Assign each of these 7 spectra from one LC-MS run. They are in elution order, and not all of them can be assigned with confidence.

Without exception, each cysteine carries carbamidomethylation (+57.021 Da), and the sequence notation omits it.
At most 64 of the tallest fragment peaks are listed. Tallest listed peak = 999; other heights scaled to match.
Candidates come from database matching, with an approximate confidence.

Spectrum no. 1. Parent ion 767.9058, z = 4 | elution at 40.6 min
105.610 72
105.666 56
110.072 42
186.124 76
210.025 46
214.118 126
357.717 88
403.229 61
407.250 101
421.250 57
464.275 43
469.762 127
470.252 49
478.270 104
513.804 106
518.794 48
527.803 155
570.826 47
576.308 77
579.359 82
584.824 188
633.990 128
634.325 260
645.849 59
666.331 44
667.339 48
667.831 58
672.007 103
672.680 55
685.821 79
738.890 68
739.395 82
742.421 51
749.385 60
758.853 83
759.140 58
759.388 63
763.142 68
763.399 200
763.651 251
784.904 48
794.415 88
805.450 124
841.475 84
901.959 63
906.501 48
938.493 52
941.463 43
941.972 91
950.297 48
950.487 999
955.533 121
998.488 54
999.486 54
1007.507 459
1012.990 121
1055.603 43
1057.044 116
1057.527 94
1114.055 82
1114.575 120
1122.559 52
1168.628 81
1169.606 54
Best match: DVRKGSVVNVNPTNTRAHSETPEIRKY as its M+1 isotope 90%
Chemical formula: C130H215N43O43; Share of listed intensity explained: 70%; Cleavages seen: 11 of 26; Source protein: Misshapen-like kinase 1 (MINK1, Q8N4C8); Precursor neutral mass: 3067.594 Da (M+1 peak)
Ions assigned: 579.359 = y4 | 805.450 = y6 | 403.229 = y6(2+) | 906.501 = y7 | 1122.559 = y9 | 794.415 = y13(2+) | 901.959 = y15(2+) | 950.487 = y16(2+) | 633.990 = y16(3+) | 1007.507 = y17(2+) | 672.007 = y17(3+) | 1057.044 = y18(2+) | 1114.055 = y19(2+) | 742.421 = b7 | 841.475 = b8 | 421.250 = b8(2+) | 955.533 = b9 | 478.270 = b9(2+) | 527.803 = b10(2+) | 1168.628 = b11 | 584.824 = b11(2+) | 941.972 = y16-NH3(2+) | 998.488 = y17-H2O(2+) | 938.493 = b9-NH3 | 469.762 = b9-NH3(2+) | 518.794 = b10-H2O(2+) | 576.308 = b11-NH3(2+) | 763.142 = prec-H2O(4+) | 763.399 = prec-NH3(4+) | 186.124 = internal KG | 214.118 = internal VN | 110.072 = imm H | 634.325 = y16(3+)+i | 763.651 = prec-NH3(4+)+i

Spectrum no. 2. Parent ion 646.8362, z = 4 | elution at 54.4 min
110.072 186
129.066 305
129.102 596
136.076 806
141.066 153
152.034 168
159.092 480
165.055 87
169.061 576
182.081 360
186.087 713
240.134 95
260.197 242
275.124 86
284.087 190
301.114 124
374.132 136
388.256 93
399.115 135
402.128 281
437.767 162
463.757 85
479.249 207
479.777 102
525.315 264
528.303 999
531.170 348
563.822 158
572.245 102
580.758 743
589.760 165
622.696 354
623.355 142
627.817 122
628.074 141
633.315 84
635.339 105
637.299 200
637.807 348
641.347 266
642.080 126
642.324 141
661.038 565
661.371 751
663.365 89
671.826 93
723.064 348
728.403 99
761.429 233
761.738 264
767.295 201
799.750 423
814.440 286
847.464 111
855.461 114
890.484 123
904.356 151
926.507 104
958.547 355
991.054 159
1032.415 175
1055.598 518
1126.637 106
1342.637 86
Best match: GQDDWN(deam)GTRPSLKAPPARPVKGAY as its M+2 isotope 85%
Chemical formula: C114H176N34O35; Share of listed intensity explained: 52%; Cleavages seen: 9 of 23; Source protein: KH domain-containing, RNA-binding, signal transduction-associated protein 1 (KHDRBS1, Q07666); Precursor neutral mass: 2583.316 Da (M+2 peak)
Ions assigned: 182.081 = y1 | 958.547 = y9 | 479.777 = y9(2+) | 1055.598 = y10 | 528.303 = y10(2+) | 1126.637 = y11 | 563.822 = y11(2+) | 622.696 = y18(3+) | 991.054 = y19(2+) | 661.038 = y19(3+) | 723.064 = y20(3+) | 799.750 = y22(3+) | 186.087 = b2 | 301.114 = b3 | 169.061 = b2-NH3 | 284.087 = b3-NH3 | 399.115 = b4-NH3 | 642.080 = prec-NH3(4+) | 129.066 = internal GA | 136.076 = imm Y | 159.092 = imm W | 661.371 = y19(3+)+i

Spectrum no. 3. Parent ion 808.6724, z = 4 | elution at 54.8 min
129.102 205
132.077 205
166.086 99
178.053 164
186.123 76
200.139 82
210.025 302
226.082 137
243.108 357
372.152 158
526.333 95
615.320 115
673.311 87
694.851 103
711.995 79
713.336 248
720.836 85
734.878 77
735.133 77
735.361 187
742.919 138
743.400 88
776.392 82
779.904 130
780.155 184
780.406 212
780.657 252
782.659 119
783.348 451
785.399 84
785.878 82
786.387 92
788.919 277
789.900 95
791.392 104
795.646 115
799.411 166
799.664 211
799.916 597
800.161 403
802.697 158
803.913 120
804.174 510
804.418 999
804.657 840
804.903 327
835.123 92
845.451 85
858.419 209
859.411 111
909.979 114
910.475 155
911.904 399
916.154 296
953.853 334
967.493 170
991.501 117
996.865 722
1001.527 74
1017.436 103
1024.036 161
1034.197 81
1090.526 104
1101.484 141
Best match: NQELNETRAKLDELSAKRETSGEKSRQL as its M+1 isotope 85%; alternatively NQELN(deam)ETRAKLDELSAKRETSGEKSRQL 5%
The 1 Da shift has two readings: isotope or deamidation.
Chemical formula: C132H228N44O50; Share of listed intensity explained: 39%; Cleavages seen: 10 of 27; Source protein: Structural maintenance of chromosomes protein 3 (SMC3, Q9UQE7); Precursor neutral mass: 3230.660 Da (M+1 peak)
Ions assigned (first sequence): 788.919 = y14(2+) | 845.451 = y15(2+) | 909.979 = y16(2+) | 967.493 = y17(2+) | 1024.036 = y18(2+) | 835.123 = y22(3+) | 916.154 = y24(3+) | 953.853 = y25(3+) | 996.865 = y26(3+) | 243.108 = b2 | 372.152 = b3 | 776.392 = b20(3+) | 743.400 = y6-NH3 | 779.904 = y14-H2O(2+) | 780.406 = y14-NH3(2+) | 226.082 = b2-NH3 | 803.913 = prec-H2O(4+) | 804.174 = prec-NH3(4+) | 804.418 = prec-NH3(4+)+i | 910.475 = y16(2+)+i

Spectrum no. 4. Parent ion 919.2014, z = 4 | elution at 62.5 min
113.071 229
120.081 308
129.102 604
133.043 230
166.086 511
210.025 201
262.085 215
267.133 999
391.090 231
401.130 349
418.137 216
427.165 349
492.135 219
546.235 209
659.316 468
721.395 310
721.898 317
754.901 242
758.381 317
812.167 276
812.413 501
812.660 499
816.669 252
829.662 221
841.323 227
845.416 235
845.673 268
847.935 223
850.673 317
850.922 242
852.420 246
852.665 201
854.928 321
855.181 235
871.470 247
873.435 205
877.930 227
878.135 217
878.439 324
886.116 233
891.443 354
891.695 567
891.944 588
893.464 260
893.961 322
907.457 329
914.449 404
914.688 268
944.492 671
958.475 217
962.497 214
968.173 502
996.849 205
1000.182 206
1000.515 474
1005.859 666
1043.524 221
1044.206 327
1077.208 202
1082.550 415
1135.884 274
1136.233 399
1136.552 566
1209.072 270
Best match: GMNDKIVIEKQGKGTADETSKSGKQSIAIDDCTF as its M+2 isotope 75%; alternatively GMNDKIVIEKQGKGTADETSKSGKQ(deam)SIAIDDCTF as its M+1 isotope 5%; alternatively GMNDKIVIEKQ(deam)GKGTADETSKSGKQSIAIDDCTF as its M+1 isotope 5%
The 1 Da shift has two readings: isotope or deamidation.
Source protein: AP-2 complex subunit mu (AP2M1, Q96CW1); Precursor neutral mass: 3672.776 Da (M+2 peak)
Ions assigned (first sequence): 166.086 = y1 | 267.133 = y2 | 427.165 = y3 | 891.443 = y25(3+) | 418.137 = b4 | 546.235 = b5 | 659.316 = b6 | 758.381 = b7 | 871.470 = b8 | 1000.515 = b9 | 721.395 = b13(2+) | 893.464 = b17(2+) | 944.492 = b27(3+) | 968.173 = b28(3+) | 1005.859 = b29(3+) | 1044.206 = b30(3+) | 1082.550 = b31(3+) | 1135.884 = b32(3+) | 1043.524 = b20-NH3(2+) | 914.449 = prec-NH3(4+) | 262.085 = internal CT | 391.090 = internal DDC | 492.135 = internal DDCT | 120.081 = imm F | 133.043 = imm C(cam) | 721.898 = b13(2+)+i | 893.961 = b17(2+)+i

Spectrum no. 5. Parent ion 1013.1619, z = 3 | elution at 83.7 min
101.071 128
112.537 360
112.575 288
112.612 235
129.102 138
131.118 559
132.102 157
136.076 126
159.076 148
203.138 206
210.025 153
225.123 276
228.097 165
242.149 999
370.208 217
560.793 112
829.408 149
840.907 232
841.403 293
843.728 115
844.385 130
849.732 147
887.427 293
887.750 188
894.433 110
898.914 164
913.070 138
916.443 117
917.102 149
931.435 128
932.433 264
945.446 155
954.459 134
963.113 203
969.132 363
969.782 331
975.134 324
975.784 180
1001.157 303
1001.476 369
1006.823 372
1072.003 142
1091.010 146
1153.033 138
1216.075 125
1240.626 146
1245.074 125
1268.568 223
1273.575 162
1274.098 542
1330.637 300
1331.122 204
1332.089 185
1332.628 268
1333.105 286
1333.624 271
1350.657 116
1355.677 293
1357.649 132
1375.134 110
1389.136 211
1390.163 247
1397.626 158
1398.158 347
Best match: LQQCQVVRLDDCGLTEARCKDISSAL as its M+2 isotope 90%
Chemical formula: C123H211N39O44S3; Share of listed intensity explained: 31%; Cleavages seen: 11 of 25; Source protein: Ribonuclease inhibitor (RNH1, P13489); Precursor neutral mass: 3036.464 Da (M+2 peak)
Ions assigned: 132.102 = y1 | 203.138 = y2 | 560.793 = y10(2+) | 1350.657 = y12 | 840.907 = y15(2+) | 1333.624 = y23(2+) | 242.149 = b2 | 370.208 = b3 | 1240.626 = b10 | 1355.677 = b11 | 1072.003 = b18(2+) | 1216.075 = b20(2+) | 1273.575 = b21(2+) | 1389.136 = y24-NH3(2+) | 225.123 = b2-NH3 | 1006.823 = prec-NH3(3+) | 101.071 = imm Q | 841.403 = y15(2+)+i

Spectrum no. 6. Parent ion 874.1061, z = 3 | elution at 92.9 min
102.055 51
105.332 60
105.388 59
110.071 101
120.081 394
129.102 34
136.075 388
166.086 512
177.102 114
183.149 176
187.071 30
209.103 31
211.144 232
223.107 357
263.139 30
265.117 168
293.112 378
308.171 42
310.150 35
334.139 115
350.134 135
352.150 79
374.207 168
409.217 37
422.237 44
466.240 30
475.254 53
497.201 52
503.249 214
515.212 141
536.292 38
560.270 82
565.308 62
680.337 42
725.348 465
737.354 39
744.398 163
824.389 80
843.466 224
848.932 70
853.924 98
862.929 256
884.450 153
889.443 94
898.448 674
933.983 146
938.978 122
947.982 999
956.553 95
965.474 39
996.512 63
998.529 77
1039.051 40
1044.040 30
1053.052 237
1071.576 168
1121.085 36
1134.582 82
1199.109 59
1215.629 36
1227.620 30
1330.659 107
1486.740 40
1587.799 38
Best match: ATGRTTGVVLDSGDGVTHAVPIYEGF as its M+1 isotope 99%
Chemical formula: C115H179N31O39; Share of listed intensity explained: 87%; Cleavages seen: 16 of 25; Precursor neutral mass: 2619.296 Da (M+1 peak)
Ions assigned: 166.086 = y1 | 223.107 = y2 | 352.150 = y3 | 515.212 = y4 | 725.348 = y6 | 744.398 = b8 | 843.466 = b9 | 422.237 = b9(2+) | 956.553 = b10 | 1071.576 = b11 | 536.292 = b11(2+) | 1215.629 = b13 | 1330.659 = b14 | 1486.740 = b16 | 1587.799 = b17 | 862.929 = b18(2+) | 898.448 = b19(2+) | 947.982 = b20(2+) | 996.512 = b21(2+) | 1053.052 = b22(2+) | 1134.582 = b23(2+) | 1199.109 = b24(2+) | 1227.620 = b25(2+) | 334.139 = y3-H2O | 497.201 = y4-H2O | 853.924 = b18-H2O(2+) | 889.443 = b19-H2O(2+) | 938.978 = b20-H2O(2+) | 1044.040 = b22-H2O(2+) | 183.149 = internal PI-CO | 187.071 = internal EG | 209.103 = internal HA | 211.144 = internal PI | 265.117 = internal YE-CO | 293.112 = internal YE | 308.171 = internal HAV | 310.150 = internal THA | 350.134 = internal YEG | 374.207 = internal PIY | 409.217 = internal VTHA | 503.249 = internal PIYE | 560.270 = internal PIYEG | 102.055 = imm E | 110.071 = imm H | 120.081 = imm F | 136.075 = imm Y

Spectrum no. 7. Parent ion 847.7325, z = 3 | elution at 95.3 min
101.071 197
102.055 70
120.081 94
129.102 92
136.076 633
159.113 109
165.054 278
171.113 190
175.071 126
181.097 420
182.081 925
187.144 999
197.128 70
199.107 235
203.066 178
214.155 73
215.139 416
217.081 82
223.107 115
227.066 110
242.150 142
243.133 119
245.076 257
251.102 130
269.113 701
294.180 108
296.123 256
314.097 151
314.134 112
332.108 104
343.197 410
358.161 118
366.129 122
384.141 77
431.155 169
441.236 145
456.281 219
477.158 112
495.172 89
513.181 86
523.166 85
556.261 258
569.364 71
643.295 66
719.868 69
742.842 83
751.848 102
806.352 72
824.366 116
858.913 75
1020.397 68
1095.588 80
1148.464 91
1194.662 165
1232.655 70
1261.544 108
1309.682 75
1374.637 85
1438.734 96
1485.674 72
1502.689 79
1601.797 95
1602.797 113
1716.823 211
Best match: TIQLIQNHFVDEYDPTIEDSY as its M+1 isotope 99%
Chemical formula: C114H166N26O40; Share of listed intensity explained: 85%; Cleavages seen: 14 of 20; Precursor neutral mass: 2540.176 Da (M+1 peak)
Ions assigned: 182.081 = y1 | 269.113 = y2 | 384.141 = y3 | 513.181 = y4 | 824.366 = y7 | 215.139 = b2 | 343.197 = b3 | 456.281 = b4 | 569.364 = b5 | 1095.588 = b9 | 1194.662 = b10 | 1309.682 = b11 | 1438.734 = b12 | 719.868 = b12(2+) | 1601.797 = b13 | 1716.823 = b14 | 858.913 = b14(2+) | 251.102 = y2-H2O | 366.129 = y3-H2O | 495.172 = y4-H2O | 806.352 = y7-H2O | 197.128 = b2-H2O | 187.144 = a2 | 171.113 = internal PT-CO | 175.071 = internal DS-CO | 181.097 = internal PT-H2O | 199.107 = internal PT | 203.066 = internal DS | 214.155 = internal IQ-CO | 217.081 = internal DE-CO | 227.066 = internal DE-H2O | 242.150 = internal IQ | 243.133 = internal IE | 245.076 = internal DE | 296.123 = internal DPT-H2O | 314.097 = internal EDS-H2O | 314.134 = internal DPT | 332.108 = internal EDS | 358.161 = internal IED | 441.236 = internal PTIE | 523.166 = internal DEYD | 556.261 = internal PTIED | 643.295 = internal PTIEDS | 101.071 = imm Q | 102.055 = imm E | 120.081 = imm F | 136.076 = imm Y | 1602.797 = b13+i

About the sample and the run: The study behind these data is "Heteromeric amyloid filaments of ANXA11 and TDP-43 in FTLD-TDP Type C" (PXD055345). Organism(s): Homo sapiens. The protein sample was treated with chymotrypsin for digestion. Tandem mass spectra were obtained on Q Exactive Plus by means of HCD fragmentation.